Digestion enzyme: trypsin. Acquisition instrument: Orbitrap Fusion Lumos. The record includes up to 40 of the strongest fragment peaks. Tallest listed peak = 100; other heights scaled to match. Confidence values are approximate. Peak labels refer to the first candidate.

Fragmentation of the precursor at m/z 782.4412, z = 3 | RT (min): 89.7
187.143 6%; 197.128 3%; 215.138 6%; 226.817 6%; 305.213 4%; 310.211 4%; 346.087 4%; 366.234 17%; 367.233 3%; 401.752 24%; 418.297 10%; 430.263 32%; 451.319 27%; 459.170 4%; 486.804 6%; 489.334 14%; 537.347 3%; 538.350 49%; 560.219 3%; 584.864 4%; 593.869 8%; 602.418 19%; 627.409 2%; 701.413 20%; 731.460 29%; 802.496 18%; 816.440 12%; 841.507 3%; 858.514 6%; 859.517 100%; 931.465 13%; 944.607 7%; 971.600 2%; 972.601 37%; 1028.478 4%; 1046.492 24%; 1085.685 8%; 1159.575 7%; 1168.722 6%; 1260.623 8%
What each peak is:
187.143,internal LT-28
197.128,internal LT-18
215.138,internal LT
305.213,tag ion
346.087,internal DDD
418.297,b1
451.319,y1
459.170,internal LDDD
489.334,b2
538.350,y2
602.418,b3
701.413,y3
731.460,b4
802.496,b5
816.440,y4
841.507,b6-18
859.517,b6
931.465,y5
944.607,a7
972.601,b7
1028.478,y6-18
1046.492,y6
1085.685,b8
1159.575,y7
1168.722,b9-18
1260.623,y8
Best hit: (+304.21)-LALEAGLLTLDDDYSK(+304.21) [very high]
Modified residues: a TMTpro tag on the N-terminus and a TMTpro tag on K16; Monoisotopic mass: 2344.3023 Da; Bonds covered: 15 of 15; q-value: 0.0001; Observed mass: 2344.302 Da